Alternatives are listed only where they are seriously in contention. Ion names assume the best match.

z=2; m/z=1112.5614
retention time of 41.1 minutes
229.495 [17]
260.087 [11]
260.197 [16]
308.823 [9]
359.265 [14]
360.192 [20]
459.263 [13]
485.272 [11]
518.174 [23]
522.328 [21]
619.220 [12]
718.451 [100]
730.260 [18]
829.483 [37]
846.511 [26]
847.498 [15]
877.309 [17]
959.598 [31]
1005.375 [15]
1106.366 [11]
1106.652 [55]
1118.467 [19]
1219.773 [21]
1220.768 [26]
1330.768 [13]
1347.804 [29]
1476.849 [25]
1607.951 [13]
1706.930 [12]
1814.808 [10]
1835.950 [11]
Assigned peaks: b3 260.087; y2 260.197; y3 359.265; PVY internal 360.192; PVYV internal 459.263; b5 518.174; y4 522.328; b6 619.220; y6 718.451; b7-H2O 730.260; y7-NH3 829.483; y7 846.511; b8 877.309; y8 959.598; b9 1005.375; y9 1106.652; b10 1118.467; y11-NH3 1330.768; y11 1347.804; y12 1476.849; y14 1706.930; y15 1835.950
Potential peptides:
1) N(+0.98)GSEETEEQLFIQPVYVLK	firm
Modified residues: deamidation on N1
Calculated monoisotopic mass: 2223.0947 Da
Precursor mass error: +6.1 ppm
Backbone bonds with an ion: 14 of 18
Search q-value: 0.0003
Neutral mass: 2223.108 Da
Order not fixed by the main ion series: N1-S3, P14-V15, L18-K19

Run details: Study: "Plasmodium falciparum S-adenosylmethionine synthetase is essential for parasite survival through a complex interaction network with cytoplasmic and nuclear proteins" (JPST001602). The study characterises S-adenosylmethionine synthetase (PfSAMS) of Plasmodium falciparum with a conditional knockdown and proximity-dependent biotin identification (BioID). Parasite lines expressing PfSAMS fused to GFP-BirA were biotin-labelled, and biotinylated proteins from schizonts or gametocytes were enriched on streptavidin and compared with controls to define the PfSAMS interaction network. Recorded for this sample: organism: Plasmodium falciparum; strain: NF54; extract: streptavidin pull-down of biotinylated proteins; method: nanoLC-MS/MS Orbitrap Exploris 480 DDA positive mode. Proteolysis was carried out with trypsin. Which fragmentation method? HCD.